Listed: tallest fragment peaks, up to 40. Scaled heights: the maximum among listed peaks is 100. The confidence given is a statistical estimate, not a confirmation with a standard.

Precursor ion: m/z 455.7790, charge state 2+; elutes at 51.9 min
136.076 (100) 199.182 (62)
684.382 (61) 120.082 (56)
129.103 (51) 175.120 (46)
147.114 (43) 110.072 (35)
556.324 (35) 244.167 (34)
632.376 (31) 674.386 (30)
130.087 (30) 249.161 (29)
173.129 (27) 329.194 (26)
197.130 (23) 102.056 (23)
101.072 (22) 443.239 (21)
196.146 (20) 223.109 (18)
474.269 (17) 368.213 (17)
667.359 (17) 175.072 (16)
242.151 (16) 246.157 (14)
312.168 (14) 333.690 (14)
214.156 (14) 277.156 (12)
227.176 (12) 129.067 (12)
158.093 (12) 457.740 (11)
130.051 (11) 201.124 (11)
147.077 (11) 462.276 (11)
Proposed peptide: LIQLNPGR, 0.99
Modifications: none; Matched intensity: 31%; Bond coverage: 5 of 7; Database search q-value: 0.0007; Species: Candida albicans; Neutral mass: 909.543 Da; Stretches of unproven order: P6-G7
Assignments: immonium Q (101.072), y1-NH3 (158.093), y1 (175.120), a2 (199.182), b2 (227.176), y3-NH3 (312.168), y3 (329.194), y4 (443.239), y5 (556.324), y6-NH3 (667.359), y6 (684.382)

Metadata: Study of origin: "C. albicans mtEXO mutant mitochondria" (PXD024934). Organism(s): Candida albicans. Peptides were produced with trypsin as the protease. The measurements used LTQ Orbitrap Elite as the mass spectrometer and HCD for fragmentation.